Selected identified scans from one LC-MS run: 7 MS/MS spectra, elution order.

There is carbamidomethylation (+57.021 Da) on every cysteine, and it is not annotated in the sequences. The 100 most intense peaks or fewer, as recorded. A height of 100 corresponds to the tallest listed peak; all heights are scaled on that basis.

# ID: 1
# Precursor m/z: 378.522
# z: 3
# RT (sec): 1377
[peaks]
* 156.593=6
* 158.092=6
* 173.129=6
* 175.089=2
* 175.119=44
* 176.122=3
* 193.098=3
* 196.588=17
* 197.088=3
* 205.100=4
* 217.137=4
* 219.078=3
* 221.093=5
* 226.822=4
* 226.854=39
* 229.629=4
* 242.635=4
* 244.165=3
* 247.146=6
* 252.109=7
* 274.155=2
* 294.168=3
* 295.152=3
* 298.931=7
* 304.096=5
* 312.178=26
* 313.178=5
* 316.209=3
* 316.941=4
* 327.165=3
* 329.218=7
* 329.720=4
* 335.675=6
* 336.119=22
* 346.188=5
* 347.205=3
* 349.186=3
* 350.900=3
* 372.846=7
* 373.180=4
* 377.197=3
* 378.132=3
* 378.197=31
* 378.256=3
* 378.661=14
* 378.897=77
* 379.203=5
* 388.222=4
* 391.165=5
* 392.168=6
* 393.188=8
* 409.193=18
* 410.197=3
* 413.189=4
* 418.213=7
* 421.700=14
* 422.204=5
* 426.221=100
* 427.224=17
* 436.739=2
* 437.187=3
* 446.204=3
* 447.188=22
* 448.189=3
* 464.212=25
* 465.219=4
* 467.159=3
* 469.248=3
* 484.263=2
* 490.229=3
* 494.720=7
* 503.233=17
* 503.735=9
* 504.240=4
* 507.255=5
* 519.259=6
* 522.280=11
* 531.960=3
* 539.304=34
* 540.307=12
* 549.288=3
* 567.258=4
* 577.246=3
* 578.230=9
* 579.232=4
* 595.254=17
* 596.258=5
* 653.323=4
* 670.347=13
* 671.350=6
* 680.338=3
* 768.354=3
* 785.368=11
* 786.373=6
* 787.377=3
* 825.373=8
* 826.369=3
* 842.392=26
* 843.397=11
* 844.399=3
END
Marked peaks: 175.119 [y(1)], 312.178 [y(2)], 156.593 [y(2)++], 426.221 [y(3)], 539.304 [y(4)], 670.347 [y(5)], 335.675 [y(5)++], 785.368 [y(6)], 393.188 [y(6)++], 842.392 [y(7)], 421.700 [y(7)++], 503.233 [y(8)++], 349.186 [b(3)], 464.212 [b(4)], 595.254 [b(5)], 158.092 [y(1)-NH3], 294.168 [y(2)-H2O], 295.152 [y(2)-NH3], 409.193 [y(3)-NH3], 205.100 [y(3)-NH3++], 522.280 [y(4)-NH3], 653.323 [y(5)-NH3], 327.165 [y(5)-NH3++], 825.373 [y(7)-NH3], 413.189 [y(7)-NH3++], 494.720 [y(8)-NH3++], 274.155 [b(2)-H2O], 446.204 [b(4)-H2O], 447.188 [b(4)-NH3], 577.246 [b(5)-H2O], 578.230 [b(5)-NH3], 567.258 [a(5)], 372.846 [prec-NH3+++], 193.098 [internal YG-CO], 221.093 [internal YG], 252.109 [internal NH], 304.096 [internal GDM], 336.119 [internal YGD], 467.159 [internal YGDM], 176.122 [y(1) isotope], 313.178 [y(2) isotope], 373.180 [prec-NH3+++ isotope], 410.197 [y(3)-NH3 isotope], 422.204 [y(7)++ isotope], 427.224 [y(3) isotope], 448.189 [b(4)-NH3 isotope], 465.219 [b(4) isotope], 503.735 [y(8)++ isotope], 504.240 [y(8)++ 2nd isotope], 540.307 [y(4) isotope], 579.232 [b(5)-NH3 isotope], 596.258 [b(5) isotope], 671.350 [y(5) isotope], 786.373 [y(6) isotope], 787.377 [y(6) 2nd isotope], 843.397 [y(7) isotope], 844.399 [y(7) 2nd isotope]
Leading candidate: KYGDMINHR [secure, 99%]
PTMs: none
Backbone bonds with an ion: 8 of 8
Protein's organism: Escherichia coli
Residues the ladder does not order: none

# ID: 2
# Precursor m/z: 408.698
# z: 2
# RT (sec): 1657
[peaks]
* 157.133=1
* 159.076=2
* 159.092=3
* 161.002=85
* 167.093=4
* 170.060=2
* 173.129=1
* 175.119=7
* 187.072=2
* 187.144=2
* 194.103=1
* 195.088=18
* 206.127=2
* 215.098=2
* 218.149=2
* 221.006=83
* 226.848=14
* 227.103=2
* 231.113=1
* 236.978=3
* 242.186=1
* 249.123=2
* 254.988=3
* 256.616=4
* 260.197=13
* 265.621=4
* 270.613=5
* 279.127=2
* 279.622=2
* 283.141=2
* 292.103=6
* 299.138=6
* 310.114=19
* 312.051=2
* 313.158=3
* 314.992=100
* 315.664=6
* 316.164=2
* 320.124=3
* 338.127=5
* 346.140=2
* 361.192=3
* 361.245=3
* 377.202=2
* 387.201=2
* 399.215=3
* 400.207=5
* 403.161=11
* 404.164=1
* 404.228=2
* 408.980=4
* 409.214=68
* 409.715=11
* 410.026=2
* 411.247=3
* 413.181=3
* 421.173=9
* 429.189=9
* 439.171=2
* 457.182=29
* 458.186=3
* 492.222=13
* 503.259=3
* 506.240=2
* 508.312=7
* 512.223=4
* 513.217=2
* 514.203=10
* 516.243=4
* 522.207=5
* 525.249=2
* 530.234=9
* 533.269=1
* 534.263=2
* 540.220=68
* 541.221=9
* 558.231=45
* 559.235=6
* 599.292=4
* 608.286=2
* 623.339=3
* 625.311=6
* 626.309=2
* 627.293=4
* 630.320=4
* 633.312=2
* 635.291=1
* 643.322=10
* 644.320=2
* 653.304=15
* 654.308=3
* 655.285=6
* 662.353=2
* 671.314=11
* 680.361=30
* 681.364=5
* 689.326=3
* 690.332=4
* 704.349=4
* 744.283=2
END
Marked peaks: 218.149 [y(2)], 404.228 [y(3)], 533.269 [y(4)], 630.320 [y(5)], 315.664 [y(5)++], 187.072 [b(2)], 387.201 [y(3)-NH3], 516.243 [y(4)-NH3], 159.076 [a(2)], 159.092 [imm(W)], 316.164 [y(5)++ isotope]
Leading candidate: ADPEWAK [probable, 90%]
PTMs: none
Backbone bonds with an ion: 4 of 6
Protein's organism: Escherichia coli
Residues the ladder does not order: A1-D2, A6-K7
Likely co-fragmented peptide: HGDFTIK (2+), giving 195.088 [b(2)], 260.197 [y(2)], 310.114 [b(3)], 361.245 [y(3)], 457.182 [b(4)], 508.312 [y(4)], 558.231 [b(5)], 623.339 [y(5)], 671.314 [b(6)], 680.361 [y(6)]

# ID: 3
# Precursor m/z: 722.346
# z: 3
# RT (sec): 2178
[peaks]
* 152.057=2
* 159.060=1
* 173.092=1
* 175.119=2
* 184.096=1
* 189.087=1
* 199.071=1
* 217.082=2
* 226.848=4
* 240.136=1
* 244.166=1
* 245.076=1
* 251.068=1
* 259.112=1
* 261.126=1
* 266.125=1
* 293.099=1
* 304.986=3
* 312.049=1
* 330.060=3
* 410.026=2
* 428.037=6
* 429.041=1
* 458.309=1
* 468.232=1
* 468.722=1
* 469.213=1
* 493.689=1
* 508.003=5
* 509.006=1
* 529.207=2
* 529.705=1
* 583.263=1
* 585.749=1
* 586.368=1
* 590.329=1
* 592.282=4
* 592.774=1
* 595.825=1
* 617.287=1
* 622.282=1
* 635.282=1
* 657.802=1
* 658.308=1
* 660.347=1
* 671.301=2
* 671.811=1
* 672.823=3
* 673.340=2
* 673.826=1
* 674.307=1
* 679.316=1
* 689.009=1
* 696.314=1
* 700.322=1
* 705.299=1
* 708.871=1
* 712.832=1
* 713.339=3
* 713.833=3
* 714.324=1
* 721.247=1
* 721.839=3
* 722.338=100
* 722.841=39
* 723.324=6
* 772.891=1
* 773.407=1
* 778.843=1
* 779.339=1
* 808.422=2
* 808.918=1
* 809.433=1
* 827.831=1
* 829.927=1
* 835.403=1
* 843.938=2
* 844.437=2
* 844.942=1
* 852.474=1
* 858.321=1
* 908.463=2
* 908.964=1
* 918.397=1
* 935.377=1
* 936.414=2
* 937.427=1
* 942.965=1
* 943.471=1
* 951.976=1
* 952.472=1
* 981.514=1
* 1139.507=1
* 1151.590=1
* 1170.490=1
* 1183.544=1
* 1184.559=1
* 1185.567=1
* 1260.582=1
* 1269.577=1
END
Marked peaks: 266.125 [b(2)], 595.825 [b(10)++], 708.871 [b(12)++], 808.422 [b(14)++], 843.938 [b(15)++], 908.463 [b(16)++], 951.976 [b(17)++], 245.076 [y(2)-H2O], 942.965 [b(17)-H2O++], 808.918 [b(14)++ isotope], 844.437 [b(15)++ isotope], 844.942 [b(15)++ 2nd isotope], 908.964 [b(16)++ isotope], 943.471 [b(17)-H2O++ isotope], 952.472 [b(17)++ isotope]
Leading candidate: HQLAQSQQLRPEQAAESED [probable, 90%]
PTMs: none
Backbone bonds with an ion: 7 of 18
Protein's organism: Escherichia coli
Residues the ladder does not order: H1-Q2, L3-R10, P11-E12, Q13-A14, E18-D19

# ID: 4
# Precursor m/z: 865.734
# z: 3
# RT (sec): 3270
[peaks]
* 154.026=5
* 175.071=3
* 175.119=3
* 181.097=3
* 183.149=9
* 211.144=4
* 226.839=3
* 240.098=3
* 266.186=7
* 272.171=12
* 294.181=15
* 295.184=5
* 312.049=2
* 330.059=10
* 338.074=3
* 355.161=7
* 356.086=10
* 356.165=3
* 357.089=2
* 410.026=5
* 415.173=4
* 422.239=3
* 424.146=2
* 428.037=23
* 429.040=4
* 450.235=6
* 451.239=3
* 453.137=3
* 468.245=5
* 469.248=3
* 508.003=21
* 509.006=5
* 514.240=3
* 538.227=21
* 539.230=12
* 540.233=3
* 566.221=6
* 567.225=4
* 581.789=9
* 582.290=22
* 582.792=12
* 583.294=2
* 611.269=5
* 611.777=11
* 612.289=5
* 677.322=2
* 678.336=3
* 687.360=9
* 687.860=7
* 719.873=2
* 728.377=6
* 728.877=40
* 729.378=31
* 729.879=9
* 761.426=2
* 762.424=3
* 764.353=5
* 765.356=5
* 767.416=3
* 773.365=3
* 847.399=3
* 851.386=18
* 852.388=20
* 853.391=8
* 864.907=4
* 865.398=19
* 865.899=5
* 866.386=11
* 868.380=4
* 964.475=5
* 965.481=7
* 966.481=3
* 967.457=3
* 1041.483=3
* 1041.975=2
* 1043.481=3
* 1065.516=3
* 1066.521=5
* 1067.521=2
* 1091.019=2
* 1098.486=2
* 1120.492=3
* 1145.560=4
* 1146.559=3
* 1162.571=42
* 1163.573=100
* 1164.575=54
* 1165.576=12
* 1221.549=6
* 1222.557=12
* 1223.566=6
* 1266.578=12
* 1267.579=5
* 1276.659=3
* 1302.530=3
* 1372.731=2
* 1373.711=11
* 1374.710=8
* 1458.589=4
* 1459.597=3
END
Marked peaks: 175.119 [y(1)], 868.380 [y(7)], 967.457 [y(8)], 1098.486 [y(9)], 1266.578 [y(11)], 847.399 [y(15)++], 1041.483 [y(19)++], 1091.019 [y(20)++], 773.365 [y(21)+++], 415.173 [b(3)], 514.240 [b(4)], 1267.579 [y(11) isotope]
Leading candidate: NYHVAESTPDSKPAMVAEDYTNR [probable, 90%]
PTMs: none
Backbone bonds with an ion: 9 of 22
Protein's organism: Escherichia coli
Residues the ladder does not order: N1-Y2, A5-T8, P9-K12, P13-A14, A17-N22

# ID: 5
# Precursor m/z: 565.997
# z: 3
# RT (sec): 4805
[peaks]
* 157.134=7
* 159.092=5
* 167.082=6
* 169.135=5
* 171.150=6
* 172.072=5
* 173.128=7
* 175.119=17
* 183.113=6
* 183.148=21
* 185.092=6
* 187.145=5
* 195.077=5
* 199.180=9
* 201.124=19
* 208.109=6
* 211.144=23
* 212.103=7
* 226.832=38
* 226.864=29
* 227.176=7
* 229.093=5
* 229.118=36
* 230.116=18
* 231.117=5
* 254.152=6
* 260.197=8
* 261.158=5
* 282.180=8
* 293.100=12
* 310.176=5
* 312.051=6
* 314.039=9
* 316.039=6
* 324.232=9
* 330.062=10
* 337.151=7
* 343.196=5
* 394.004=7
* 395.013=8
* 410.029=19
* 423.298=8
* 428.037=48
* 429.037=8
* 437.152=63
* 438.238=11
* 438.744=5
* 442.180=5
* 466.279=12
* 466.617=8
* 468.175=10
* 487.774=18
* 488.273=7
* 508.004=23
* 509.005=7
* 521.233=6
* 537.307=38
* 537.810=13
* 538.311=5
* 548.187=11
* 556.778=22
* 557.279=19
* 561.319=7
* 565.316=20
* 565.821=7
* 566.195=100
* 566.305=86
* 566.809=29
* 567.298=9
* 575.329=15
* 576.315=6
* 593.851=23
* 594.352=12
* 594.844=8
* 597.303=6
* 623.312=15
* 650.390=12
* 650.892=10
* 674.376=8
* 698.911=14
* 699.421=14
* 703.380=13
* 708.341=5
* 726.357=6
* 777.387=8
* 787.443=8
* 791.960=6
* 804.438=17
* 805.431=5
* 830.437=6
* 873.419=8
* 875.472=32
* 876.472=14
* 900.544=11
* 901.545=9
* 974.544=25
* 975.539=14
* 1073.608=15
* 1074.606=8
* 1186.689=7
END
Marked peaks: 175.119 [y(1)], 575.329 [y(6)], 703.380 [y(7)], 804.438 [y(8)], 875.472 [y(9)], 438.238 [y(9)++], 974.544 [y(10)], 487.774 [y(10)++], 1073.608 [y(11)], 537.307 [y(11)++], 1186.689 [y(12)], 593.851 [y(12)++], 650.390 [y(13)++], 698.911 [y(14)++], 466.279 [y(14)+++], 791.960 [y(16)++], 229.118 [b(2)], 343.196 [y(7)-H2O++], 201.124 [a(2)], 282.180 [internal APL], 423.298 [internal PLIV], 438.744 [y(9)++ isotope], 466.617 [y(14)+++ isotope], 488.273 [y(10)++ isotope], 537.810 [y(11)++ isotope], 538.311 [y(11)++ 2nd isotope], 594.352 [y(12)++ isotope], 650.892 [y(13)++ isotope], 876.472 [y(9) isotope], 1074.606 [y(11) isotope]
Leading candidate: LDAPLIVVATQGGKSAR [secure, 99%]
PTMs: none
Backbone bonds with an ion: 12 of 16
Protein's organism: Escherichia coli
Residues the ladder does not order: G12-A16

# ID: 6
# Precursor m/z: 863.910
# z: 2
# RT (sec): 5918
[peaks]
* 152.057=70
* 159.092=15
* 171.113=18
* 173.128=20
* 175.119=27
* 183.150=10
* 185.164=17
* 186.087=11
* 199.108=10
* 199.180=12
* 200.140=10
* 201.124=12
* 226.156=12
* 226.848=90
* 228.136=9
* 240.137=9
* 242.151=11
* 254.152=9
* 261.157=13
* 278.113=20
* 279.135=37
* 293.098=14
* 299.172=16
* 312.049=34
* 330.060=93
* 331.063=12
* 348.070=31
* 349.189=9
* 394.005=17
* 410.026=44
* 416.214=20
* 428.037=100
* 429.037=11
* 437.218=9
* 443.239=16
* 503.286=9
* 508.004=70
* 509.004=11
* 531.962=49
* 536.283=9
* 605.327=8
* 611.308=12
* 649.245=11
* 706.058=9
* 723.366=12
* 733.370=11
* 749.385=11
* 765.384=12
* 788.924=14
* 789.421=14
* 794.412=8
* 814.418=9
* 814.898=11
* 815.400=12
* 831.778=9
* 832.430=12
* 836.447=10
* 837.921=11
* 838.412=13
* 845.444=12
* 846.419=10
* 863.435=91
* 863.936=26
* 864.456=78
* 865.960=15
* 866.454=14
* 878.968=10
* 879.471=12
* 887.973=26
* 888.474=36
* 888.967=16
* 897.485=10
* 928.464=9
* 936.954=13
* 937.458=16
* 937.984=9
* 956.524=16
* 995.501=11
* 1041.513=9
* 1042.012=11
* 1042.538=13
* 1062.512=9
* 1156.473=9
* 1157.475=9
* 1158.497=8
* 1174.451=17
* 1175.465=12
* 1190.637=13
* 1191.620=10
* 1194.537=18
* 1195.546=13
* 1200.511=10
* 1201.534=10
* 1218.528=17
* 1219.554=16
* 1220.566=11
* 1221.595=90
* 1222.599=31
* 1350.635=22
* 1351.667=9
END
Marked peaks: 175.119 [y(1)], 733.370 [y(6)], 832.430 [y(7)], 995.501 [y(8)], 1221.595 [y(10)], 611.308 [y(10)++], 1350.635 [y(11)], 278.113 [b(3)], 814.418 [y(7)-H2O], 1222.599 [y(10) isotope]
Leading candidate: GGYVEPEYVQAMLDR [probable, 90%]
PTMs: none
Backbone bonds with an ion: 7 of 14
Protein's organism: Escherichia coli
Residues the ladder does not order: G1-Y3, P6-E7, Q10-D14

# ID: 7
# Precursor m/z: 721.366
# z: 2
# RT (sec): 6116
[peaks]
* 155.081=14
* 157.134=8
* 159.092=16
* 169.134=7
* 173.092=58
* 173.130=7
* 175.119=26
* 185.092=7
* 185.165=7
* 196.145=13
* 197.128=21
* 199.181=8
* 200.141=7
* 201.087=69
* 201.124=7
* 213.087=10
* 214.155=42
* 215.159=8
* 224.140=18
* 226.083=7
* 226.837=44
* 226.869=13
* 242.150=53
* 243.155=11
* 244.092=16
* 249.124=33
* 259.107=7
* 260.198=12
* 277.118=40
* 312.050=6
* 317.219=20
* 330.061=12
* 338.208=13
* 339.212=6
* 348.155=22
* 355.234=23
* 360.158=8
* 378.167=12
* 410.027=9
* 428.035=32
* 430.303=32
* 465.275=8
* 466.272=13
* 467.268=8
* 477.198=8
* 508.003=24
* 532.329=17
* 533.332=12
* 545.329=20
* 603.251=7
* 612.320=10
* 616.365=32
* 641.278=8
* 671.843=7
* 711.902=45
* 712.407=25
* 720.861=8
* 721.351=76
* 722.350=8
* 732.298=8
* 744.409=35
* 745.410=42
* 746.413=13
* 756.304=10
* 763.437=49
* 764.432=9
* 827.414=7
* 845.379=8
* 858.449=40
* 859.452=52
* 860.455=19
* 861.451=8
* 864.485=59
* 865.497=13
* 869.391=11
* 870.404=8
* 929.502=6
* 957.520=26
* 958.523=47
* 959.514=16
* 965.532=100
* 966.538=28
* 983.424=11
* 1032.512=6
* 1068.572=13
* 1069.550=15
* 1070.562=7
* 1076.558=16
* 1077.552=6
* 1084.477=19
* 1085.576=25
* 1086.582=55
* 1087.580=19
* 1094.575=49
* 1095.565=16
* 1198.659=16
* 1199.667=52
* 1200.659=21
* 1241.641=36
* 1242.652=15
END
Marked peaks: 260.198 [y(2)], 317.219 [y(3)], 430.303 [y(4)], 545.329 [y(5)], 616.365 [y(6)], 763.437 [y(7)], 864.485 [y(8)], 965.532 [y(9)], 1094.575 [y(10)], 1241.641 [y(11)], 201.087 [b(2)], 348.155 [b(3)], 477.198 [b(4)], 1076.558 [y(10)-H2O], 612.320 [y(11)-H2O++], 173.092 [a(2)], 360.158 [internal FET-H2O], 378.167 [internal FET], 966.538 [y(9) isotope], 1077.552 [y(10)-H2O isotope], 1242.652 [y(11) isotope]
Leading candidate: AEFETTFADLGLK [secure, 99%]
PTMs: none
Backbone bonds with an ion: 10 of 12
Protein's organism: Escherichia coli
Residues the ladder does not order: A1-E2, L12-K13

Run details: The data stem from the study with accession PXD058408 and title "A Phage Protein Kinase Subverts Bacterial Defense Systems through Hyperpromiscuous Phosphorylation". Organism(s): Escherichia coli. The study asks how the T7 phage kinase (T7K, gene 0.7) counteracts bacterial defences, using phosphoproteomics of E. coli infected with wild-type T7 and kinase mutants, other phages, or carrying defence systems. The design includes uninfected controls, kinase knockout and catalytic-dead T7 mutants, time courses, and three biological replicates per infection state. The protein sample was treated with trypsin for digestion. The peptide ions were fragmented by HCD.